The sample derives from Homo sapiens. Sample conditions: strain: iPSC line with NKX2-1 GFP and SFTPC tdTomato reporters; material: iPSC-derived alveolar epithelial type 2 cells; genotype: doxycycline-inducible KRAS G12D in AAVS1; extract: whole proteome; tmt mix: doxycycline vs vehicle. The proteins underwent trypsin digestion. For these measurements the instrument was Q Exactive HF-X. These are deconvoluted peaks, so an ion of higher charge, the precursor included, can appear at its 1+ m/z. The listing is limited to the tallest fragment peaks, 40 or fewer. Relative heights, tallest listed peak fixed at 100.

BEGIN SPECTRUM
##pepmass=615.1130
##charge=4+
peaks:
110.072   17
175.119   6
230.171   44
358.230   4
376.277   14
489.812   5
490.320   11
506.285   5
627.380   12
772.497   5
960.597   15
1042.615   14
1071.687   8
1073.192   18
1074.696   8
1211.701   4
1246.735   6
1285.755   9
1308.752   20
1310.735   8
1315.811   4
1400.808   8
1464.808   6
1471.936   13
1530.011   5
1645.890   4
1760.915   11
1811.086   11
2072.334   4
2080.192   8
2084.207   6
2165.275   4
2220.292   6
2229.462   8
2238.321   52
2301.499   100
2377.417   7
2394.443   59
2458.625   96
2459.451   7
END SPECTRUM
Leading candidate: (tmt)-QVTM(ox)K(tmt)K(tmt)DYQQQK(tmt)
Certainty: possible, 60%
Assignments:
mz,ion
230.17,cleaved tag
376.28,y1
358.23,b1